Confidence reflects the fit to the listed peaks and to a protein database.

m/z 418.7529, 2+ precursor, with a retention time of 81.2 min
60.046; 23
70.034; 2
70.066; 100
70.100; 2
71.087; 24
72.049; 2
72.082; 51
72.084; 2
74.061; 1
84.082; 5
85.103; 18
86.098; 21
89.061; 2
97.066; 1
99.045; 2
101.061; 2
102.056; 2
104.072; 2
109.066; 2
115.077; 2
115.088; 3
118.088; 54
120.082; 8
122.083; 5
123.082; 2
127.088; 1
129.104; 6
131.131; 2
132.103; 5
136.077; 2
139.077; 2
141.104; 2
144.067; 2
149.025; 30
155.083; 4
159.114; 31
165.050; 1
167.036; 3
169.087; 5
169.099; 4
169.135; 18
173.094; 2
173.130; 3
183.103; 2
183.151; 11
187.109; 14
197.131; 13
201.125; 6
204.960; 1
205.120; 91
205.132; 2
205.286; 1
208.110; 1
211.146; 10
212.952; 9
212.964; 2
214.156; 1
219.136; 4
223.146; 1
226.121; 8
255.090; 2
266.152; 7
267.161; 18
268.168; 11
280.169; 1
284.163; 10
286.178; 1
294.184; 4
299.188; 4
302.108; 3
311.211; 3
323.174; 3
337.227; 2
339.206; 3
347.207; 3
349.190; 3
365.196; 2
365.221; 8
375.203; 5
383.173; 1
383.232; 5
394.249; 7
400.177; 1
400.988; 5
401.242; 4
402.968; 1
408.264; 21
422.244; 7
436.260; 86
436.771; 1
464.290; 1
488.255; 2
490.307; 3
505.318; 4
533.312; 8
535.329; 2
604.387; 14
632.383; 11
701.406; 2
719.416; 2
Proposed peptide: PLGPAPVSV
Posterior probability: 0.99
Modifications: none
Molecular formula: C39H65N9O11
Calculated mass: 835.4804 Da
Matched intensity: 69%
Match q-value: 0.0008
From protein: SCAN domain-containing protein 1 (SCAND1, P57086)
Residues: 75-83
Taxon: Homo sapiens
Order not shown by the fragments: P1-L2
Fragment ions:
60.046,immonium S
70.066,immonium P
72.082,immonium V
86.098,immonium L/I
118.088,y1
127.088,int. GP-28
141.104,int. PA-28
155.083,int. GP
169.099,int. PA
169.135,int. PV-28
183.151,a2
187.109,y2-18
197.131,int. PV
205.120,y2
211.146,b2
226.121,int. GPA
266.152,int. PAP
268.168,b3
284.163,int. PVS
286.178,y3-18
323.174,int. GPAP
337.227,a4
339.206,int. LGPA
347.207,b4-18
365.221,b4
383.232,y4-18
401.242,y4
408.264,a5
436.260,b5
505.318,a6
533.312,b6
604.387,a7
632.383,b7
701.406,b8-18
719.416,b8

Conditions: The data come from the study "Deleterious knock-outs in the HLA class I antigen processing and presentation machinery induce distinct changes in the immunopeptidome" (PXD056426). Species: Homo sapiens. Recorded for this sample: strain: HAP1; material: cultured cells; extract: HLA class I immunopeptides (W6/32 immunoprecipitation). The workflow contained no protease digestion step. The fragmentation method was HCD, and the measurements were made on Q Exactive HF.